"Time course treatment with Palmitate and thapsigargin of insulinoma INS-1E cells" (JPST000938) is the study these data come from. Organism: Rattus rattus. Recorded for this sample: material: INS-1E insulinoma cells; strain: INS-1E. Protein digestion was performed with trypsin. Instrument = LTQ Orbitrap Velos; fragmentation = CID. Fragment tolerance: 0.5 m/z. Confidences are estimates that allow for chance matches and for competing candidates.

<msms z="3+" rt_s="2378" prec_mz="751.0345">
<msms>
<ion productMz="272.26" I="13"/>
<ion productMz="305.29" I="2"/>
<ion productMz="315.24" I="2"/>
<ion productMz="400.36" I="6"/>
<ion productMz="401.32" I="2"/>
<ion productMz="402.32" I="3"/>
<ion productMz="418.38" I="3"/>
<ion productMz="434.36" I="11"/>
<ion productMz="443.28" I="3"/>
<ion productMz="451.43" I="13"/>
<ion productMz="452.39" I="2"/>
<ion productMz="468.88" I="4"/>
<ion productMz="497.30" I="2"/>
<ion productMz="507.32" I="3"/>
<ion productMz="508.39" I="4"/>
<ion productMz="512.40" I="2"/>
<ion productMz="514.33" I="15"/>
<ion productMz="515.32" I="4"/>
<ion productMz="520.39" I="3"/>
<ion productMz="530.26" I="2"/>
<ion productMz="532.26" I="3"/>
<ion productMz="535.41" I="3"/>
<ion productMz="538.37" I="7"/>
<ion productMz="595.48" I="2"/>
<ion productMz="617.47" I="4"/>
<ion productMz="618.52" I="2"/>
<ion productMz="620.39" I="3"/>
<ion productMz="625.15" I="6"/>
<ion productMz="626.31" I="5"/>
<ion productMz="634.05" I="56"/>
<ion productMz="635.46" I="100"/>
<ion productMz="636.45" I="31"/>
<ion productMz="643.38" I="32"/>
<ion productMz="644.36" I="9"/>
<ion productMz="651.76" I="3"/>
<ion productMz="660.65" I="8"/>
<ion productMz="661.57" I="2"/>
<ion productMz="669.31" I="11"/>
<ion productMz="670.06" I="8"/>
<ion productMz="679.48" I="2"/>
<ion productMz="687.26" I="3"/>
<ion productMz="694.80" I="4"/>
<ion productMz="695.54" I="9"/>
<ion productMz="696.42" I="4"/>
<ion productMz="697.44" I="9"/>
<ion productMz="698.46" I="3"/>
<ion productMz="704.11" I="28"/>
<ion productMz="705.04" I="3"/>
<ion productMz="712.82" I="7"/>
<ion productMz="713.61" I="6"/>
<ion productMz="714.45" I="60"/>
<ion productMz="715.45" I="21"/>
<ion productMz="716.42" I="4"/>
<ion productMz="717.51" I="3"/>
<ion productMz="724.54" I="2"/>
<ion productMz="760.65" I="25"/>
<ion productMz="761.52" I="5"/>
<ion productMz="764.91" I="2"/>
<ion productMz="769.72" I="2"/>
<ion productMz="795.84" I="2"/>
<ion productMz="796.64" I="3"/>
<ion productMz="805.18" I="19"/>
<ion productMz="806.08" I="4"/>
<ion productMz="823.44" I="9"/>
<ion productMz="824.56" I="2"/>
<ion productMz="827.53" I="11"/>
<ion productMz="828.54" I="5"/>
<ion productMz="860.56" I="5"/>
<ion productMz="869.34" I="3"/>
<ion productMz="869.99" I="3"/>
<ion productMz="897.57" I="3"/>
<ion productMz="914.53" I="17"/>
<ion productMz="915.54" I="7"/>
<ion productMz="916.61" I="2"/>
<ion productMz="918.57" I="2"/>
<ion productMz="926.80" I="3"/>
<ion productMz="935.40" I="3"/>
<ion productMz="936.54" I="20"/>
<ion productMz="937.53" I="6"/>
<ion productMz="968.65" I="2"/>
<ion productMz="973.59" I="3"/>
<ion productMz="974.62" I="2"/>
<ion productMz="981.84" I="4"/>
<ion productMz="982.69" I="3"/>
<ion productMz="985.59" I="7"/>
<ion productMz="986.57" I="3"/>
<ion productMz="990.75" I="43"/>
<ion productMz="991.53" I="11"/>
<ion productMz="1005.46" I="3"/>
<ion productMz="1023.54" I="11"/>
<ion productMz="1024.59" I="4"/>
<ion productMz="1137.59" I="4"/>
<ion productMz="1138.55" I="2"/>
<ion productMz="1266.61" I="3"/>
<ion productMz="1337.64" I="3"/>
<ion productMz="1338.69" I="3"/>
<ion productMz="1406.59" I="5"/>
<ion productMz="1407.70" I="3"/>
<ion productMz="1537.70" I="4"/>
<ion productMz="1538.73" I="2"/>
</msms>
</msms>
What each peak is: y2 = 272.26, y3 = 400.36, y3 isotope = 401.32, b1 = 434.36, y4-NH3 = 497.30, a2 = 507.32, y4 = 514.33, y4 isotope = 515.32, b2 = 535.41, b8 2+ = 634.05, y5 = 643.38, y5 isotope = 644.36, b9 2+ = 669.31, b3 = 695.54, y6-NH3 = 697.44, y6-NH3 isotope = 698.46, b10-H2O 2+ = 704.11, y6 = 714.45, y6 isotope = 715.45, b11-H2O 2+ = 760.65, b12 2+ = 805.18, b4 = 823.44, b4 isotope = 824.56, y7 = 827.53, y7 isotope = 828.54, y8 = 914.53, y8 isotope = 915.54, b5-H2O = 918.57, b5 = 936.54, b5 isotope = 937.53, y9 = 985.59, y9 isotope = 986.57, b15 2+ = 990.75, b6 = 1023.54, b6 isotope = 1024.59, b7 = 1137.59, b7 isotope = 1138.55, b8 = 1266.61, b9 = 1337.64, b9 isotope = 1338.69
Best hit: [iTRAQ8plex]-ETC[Carbamidomethyl]QLSNEASIAENQPR (confidence 0.99)
Modifications: an iTRAQ 8-plex tag on the N-terminus and carbamidomethylation on C3
Elemental formula: C84[13C]7H151N28[15N]O35S
Calculated mass: 2250.0853 Da
Intensity explained: 59%
Cleavages seen: 15 of 16
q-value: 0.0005
Protein match: POP1 homolog, ribonuclease P/MRP subunit (Pop1, D4AE75)
Location: 778-794
Precursor neutral mass: 2250.082 Da